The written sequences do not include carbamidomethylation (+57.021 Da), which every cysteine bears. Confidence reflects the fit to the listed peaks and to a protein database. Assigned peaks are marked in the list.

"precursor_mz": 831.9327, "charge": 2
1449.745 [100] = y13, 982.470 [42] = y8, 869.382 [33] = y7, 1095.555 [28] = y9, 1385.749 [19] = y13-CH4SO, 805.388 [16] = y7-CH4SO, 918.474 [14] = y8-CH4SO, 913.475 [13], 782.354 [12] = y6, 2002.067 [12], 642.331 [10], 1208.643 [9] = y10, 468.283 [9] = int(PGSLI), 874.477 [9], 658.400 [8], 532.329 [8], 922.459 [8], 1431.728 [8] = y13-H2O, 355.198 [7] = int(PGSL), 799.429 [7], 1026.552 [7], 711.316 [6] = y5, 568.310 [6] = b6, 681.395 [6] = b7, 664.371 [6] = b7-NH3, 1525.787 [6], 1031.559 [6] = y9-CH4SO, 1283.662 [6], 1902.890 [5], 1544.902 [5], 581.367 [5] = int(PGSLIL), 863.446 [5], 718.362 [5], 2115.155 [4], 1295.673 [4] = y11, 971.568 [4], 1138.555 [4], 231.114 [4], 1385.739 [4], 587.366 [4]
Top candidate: VNPGSLILSAEM[Oxidation]M[Oxidation]LR [99%]
PTMs: oxidation on M12 and oxidation on M13; Theoretical neutral mass: 1661.8481 Da; Mass error: +1.7 ppm; Cleavages seen: 8 of 14; Protein: Isocitrate dehydrogenase [NADP] (icd, Q02NB5); Protein's organism: Pseudomonas aeruginosa; Stretches of unproven order: V1-N2, P3-G4, E11-R15

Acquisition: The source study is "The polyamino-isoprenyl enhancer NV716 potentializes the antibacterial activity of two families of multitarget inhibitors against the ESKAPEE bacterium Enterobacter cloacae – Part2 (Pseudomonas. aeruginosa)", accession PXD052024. The biological source of the sample is Pseudomonas aeruginosa BWHPSA046. The sample: strain: PAO1; material: total cell lysate; extract: streptavidin enrichment of desthiobiotin-clicked proteins. The protease used was trypsin. MS used: Q Exactive Plus. Processing: isotope clusters collapsed and converted to charge 1; other peaks left as measured.